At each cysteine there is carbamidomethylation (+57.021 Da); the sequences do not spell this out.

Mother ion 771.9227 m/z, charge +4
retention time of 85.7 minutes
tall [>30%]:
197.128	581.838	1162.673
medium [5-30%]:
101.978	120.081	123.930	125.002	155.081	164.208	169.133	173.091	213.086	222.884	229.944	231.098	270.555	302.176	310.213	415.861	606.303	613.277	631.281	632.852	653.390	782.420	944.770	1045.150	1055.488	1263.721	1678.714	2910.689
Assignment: ATETEVPVIINGQNIELTPALVEHVNKR (60%); alternatively another sequence or form (40%)
Precursor neutral mass: 3083.662 Da
Fragment annotation: y10+ (1162.67) | y10++ (581.84) | internal VP (197.13) | internal VP-CO (169.13) | internal PVI (310.21) | y11+ (1263.72) | b6-H2O+ (613.28) | b2-H2O+ (155.08) | y6+ (782.42) | y5+ (653.39) | internal TE (231.10) | b6+ (631.28) | internal TE-H2O (213.09) | b2+ (173.09)

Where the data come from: The sample comes from Phaeodactylum tricornutum. Recorded for this sample: strain: Pt1 CCMP2561; material: cells; time: 7 days. Protein digestion was performed with trypsin. Setup: Q Exactive HF, HCD.